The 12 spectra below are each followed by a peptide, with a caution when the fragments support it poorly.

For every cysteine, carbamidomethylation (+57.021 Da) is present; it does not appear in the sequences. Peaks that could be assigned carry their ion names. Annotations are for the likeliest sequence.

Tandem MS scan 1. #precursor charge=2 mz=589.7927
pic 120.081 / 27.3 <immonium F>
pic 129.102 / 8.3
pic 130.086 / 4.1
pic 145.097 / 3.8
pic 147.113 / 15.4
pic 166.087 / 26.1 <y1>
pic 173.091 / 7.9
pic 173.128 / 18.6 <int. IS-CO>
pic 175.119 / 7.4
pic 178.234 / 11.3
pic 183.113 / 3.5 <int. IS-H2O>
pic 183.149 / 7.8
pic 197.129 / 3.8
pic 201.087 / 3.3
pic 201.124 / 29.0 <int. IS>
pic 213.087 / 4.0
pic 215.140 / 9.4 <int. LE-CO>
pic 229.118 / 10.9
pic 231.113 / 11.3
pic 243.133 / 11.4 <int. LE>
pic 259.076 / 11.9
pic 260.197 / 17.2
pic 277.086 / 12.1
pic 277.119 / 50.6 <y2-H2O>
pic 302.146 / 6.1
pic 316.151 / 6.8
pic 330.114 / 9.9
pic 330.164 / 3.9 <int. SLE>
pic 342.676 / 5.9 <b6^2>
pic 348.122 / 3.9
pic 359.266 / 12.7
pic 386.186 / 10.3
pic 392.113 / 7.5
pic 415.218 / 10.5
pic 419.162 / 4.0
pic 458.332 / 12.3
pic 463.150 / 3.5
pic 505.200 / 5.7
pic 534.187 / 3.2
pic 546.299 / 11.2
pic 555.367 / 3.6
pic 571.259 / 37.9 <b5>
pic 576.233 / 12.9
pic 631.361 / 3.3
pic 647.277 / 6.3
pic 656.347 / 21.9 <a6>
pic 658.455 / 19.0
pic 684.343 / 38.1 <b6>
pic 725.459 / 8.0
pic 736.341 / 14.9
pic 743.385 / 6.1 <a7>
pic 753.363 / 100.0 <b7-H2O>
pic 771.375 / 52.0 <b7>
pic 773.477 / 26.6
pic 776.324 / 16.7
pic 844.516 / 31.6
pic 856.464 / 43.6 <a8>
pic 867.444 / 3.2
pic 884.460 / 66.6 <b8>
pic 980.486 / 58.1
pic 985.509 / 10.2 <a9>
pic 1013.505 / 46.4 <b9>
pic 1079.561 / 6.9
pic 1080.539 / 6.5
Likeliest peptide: RNDANISLEF
Estimated confidence: medium, 80%
Competing matches: none of these [very low, 20%]

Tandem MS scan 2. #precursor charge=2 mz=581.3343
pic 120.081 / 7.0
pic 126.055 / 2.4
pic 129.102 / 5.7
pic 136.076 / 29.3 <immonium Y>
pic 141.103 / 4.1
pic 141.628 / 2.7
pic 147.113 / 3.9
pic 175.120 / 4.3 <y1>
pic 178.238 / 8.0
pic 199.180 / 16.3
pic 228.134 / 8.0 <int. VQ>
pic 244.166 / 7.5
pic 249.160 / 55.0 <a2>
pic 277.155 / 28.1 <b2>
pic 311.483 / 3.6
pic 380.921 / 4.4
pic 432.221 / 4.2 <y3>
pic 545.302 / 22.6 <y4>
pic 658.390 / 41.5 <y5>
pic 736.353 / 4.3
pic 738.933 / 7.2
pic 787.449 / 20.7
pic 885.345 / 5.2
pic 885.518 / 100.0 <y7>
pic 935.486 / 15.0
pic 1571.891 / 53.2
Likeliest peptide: YIVQILQER
Estimated confidence: fairly high, 90%

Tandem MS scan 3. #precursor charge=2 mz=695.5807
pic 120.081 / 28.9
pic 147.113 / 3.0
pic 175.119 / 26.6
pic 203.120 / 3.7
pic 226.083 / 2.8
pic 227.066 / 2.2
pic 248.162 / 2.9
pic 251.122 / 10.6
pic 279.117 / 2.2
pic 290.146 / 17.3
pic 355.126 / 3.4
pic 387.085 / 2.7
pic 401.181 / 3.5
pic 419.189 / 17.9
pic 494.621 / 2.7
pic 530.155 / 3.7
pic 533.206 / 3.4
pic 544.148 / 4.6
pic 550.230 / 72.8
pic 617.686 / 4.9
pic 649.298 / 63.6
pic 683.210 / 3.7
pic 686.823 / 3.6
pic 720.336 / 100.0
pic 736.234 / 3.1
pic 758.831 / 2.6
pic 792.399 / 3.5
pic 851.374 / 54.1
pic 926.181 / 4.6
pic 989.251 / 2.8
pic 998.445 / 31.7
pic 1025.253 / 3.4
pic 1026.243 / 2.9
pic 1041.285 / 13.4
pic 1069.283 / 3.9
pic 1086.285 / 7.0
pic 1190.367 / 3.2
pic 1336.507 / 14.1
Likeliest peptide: not identified

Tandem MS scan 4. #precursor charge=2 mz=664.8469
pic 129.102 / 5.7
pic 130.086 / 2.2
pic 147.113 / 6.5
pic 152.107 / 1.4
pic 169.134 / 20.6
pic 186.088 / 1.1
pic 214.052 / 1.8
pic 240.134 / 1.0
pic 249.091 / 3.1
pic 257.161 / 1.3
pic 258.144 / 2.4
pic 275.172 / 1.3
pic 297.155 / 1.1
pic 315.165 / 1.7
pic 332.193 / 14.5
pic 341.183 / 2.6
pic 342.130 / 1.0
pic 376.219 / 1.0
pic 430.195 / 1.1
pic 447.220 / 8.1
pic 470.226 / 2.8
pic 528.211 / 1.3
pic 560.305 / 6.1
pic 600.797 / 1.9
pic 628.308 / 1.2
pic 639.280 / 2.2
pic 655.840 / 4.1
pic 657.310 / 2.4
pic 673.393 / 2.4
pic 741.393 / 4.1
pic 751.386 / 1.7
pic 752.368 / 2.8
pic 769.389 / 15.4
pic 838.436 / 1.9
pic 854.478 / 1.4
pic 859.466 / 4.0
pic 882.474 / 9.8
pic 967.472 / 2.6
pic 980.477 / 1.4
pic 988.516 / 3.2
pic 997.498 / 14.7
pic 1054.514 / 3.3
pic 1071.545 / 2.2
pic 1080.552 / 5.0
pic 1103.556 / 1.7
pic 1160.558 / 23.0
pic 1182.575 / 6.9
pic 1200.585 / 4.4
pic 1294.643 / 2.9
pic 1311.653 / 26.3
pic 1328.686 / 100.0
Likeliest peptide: unknown

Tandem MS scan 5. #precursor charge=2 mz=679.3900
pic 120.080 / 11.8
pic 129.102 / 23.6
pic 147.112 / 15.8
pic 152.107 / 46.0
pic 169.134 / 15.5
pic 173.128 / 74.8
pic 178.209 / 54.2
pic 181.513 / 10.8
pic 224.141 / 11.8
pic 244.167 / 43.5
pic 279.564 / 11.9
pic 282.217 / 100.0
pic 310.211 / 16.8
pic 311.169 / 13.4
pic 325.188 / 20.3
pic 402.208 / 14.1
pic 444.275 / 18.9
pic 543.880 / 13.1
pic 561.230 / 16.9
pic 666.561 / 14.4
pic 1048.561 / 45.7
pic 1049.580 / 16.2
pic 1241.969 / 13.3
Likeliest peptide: none found

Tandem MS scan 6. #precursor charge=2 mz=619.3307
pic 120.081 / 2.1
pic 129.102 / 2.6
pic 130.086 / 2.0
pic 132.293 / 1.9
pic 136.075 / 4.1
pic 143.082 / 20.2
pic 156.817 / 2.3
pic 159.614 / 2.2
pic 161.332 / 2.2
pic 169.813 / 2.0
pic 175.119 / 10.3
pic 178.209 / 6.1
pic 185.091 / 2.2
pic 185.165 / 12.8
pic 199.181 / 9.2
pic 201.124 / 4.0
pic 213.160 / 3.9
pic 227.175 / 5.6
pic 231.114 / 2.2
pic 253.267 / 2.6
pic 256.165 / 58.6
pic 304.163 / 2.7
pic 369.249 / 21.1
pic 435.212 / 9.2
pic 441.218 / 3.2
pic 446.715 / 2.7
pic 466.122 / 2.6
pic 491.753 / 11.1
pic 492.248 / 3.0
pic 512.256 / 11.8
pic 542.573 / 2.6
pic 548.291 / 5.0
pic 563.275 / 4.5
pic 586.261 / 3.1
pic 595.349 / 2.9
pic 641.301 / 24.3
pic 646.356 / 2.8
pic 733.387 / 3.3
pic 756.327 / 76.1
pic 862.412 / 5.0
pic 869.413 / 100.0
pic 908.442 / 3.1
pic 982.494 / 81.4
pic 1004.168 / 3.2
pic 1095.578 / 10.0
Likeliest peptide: none found

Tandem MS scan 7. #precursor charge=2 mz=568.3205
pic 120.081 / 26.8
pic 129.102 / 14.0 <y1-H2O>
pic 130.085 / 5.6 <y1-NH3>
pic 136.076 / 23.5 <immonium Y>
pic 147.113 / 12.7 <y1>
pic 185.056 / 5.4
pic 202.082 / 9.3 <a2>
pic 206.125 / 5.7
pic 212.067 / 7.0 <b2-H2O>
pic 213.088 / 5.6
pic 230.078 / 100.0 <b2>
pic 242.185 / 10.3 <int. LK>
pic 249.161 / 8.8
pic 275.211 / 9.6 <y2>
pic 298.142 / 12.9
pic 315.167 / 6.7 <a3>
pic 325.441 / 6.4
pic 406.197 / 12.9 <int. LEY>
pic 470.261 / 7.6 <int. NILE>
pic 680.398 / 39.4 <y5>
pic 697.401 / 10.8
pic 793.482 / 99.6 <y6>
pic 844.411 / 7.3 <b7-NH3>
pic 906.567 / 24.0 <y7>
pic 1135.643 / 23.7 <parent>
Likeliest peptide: DNILEYLKK
Estimated confidence: fairly high, 90%

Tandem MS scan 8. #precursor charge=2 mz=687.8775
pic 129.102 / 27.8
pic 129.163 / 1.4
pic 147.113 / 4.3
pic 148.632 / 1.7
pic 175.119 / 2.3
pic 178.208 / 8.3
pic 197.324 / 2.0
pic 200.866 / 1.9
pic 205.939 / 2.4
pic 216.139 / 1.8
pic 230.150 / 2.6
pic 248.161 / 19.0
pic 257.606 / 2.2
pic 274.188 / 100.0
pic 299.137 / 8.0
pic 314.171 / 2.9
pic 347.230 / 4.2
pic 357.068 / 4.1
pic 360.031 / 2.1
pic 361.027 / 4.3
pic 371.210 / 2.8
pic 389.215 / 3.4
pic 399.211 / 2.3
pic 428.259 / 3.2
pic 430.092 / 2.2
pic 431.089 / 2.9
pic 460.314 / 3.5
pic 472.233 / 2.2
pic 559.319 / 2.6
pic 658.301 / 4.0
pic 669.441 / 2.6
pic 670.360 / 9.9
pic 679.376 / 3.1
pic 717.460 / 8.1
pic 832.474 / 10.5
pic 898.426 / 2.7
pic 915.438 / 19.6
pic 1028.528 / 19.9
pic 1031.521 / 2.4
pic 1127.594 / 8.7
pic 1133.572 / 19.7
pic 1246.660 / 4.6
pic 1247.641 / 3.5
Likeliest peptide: unknown

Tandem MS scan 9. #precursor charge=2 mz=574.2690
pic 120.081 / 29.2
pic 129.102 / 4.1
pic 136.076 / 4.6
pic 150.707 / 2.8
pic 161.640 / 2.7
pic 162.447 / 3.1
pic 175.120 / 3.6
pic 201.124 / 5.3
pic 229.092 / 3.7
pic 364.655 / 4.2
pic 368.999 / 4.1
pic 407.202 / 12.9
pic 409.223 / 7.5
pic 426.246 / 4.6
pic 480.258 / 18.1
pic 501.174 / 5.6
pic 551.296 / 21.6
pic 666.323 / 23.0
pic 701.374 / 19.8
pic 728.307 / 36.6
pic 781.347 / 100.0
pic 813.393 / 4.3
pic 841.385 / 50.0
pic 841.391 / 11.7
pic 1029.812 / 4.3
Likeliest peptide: unassigned

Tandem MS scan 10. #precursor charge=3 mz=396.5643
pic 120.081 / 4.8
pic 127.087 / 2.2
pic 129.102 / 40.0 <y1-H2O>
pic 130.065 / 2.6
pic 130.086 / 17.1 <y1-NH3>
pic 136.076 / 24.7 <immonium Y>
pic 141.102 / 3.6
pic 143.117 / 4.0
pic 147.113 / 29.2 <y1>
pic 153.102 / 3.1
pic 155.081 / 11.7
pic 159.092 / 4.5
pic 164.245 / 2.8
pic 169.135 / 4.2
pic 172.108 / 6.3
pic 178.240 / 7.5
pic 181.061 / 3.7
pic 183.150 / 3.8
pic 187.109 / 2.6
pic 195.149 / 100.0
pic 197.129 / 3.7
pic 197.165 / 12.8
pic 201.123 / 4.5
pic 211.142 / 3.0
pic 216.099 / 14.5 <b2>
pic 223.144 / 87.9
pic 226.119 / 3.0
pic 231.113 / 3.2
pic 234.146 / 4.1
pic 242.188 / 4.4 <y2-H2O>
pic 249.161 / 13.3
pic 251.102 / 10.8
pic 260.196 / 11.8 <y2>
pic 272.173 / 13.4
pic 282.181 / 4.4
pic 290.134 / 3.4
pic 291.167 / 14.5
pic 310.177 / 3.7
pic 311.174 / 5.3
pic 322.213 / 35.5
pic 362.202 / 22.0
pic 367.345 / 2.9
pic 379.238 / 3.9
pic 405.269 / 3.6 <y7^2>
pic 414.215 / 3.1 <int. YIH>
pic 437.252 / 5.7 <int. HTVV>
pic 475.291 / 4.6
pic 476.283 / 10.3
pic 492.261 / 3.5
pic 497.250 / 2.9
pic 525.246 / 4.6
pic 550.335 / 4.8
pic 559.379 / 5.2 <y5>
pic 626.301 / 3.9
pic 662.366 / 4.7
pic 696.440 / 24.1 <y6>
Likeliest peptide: SQYIHTVVLK
Estimated confidence: fairly high, 90%

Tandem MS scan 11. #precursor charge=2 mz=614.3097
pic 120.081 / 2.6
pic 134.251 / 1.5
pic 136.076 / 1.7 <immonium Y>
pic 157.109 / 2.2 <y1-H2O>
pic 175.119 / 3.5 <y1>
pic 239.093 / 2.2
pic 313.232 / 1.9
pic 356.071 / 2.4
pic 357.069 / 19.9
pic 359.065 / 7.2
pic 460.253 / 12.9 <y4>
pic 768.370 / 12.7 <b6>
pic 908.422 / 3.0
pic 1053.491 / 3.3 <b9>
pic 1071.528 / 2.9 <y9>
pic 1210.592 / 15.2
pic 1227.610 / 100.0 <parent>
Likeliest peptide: RYLGYDIGDR
Estimated confidence: medium, 80%
Competing matches: none of these [very low, 20%]

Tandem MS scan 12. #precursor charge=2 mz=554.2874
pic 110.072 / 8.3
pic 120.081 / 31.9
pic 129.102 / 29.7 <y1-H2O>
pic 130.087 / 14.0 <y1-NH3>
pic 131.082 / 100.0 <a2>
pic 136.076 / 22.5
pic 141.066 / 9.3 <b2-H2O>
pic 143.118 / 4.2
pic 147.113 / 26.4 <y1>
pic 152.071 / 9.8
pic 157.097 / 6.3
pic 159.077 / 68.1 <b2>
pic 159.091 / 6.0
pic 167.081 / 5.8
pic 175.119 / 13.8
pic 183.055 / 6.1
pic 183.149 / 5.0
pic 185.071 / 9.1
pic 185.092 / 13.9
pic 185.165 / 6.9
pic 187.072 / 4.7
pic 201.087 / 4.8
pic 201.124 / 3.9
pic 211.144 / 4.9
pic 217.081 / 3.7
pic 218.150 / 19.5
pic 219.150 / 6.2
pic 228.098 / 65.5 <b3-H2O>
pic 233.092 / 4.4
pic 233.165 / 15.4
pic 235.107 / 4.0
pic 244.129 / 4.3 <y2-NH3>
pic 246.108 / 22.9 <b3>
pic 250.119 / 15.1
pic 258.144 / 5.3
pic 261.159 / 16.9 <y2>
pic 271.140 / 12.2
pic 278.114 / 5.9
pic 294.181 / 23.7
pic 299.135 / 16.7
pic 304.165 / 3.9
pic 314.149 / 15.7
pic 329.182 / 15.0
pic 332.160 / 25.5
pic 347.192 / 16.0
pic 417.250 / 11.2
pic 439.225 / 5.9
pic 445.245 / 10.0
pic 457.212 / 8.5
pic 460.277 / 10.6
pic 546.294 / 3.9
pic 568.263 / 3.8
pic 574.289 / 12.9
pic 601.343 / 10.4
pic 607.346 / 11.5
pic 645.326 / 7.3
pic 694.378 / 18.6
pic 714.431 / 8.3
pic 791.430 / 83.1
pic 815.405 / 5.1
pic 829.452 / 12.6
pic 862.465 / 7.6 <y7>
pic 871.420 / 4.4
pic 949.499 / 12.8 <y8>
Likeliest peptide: SASKESKENK
Estimated confidence: very low, 30%
Competing matches: none of these [medium, 70%]

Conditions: Species listed for the study: Spodoptera frugiperda and Trichoplusia ni. Protease for the digest: trypsin. The peak lists were processed by MaxQuant, which moves fragments of known charge to their 1+ m/z.